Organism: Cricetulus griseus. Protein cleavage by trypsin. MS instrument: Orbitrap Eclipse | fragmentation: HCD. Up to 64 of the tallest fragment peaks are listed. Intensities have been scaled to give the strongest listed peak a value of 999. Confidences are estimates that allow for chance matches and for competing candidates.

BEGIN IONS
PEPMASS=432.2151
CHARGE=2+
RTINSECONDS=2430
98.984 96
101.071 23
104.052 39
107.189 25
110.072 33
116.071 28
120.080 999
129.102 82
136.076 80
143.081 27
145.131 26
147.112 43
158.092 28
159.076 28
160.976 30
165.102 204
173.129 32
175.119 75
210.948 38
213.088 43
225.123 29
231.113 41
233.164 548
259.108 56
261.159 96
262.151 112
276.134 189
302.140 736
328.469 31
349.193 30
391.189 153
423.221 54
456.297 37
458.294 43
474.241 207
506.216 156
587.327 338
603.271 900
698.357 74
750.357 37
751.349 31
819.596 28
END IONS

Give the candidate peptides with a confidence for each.
FLPDESR
Chance of being right: 99%

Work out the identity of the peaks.
120.08 imm F, 603.27 y5, 302.14 y5(2+), 233.16 a2, 506.22 y4, 391.19 y3, 262.15 y2, 261.16 b2, 175.12 y1, 213.09 internal-PD, 158.09 y1-NH3

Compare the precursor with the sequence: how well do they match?
Error -3.3 ppm vs. calculated m/z 432.2165.

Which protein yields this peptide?
NADH dehydrogenase [ubiquinone] 1 subunit C2 (Ndufc2, G3I5D2), residues 13 to 19.

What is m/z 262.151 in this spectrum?
Ion y2 is the peak at m/z 262.151: the last 2 residues (SR), charge 1+.

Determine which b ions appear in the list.
b2.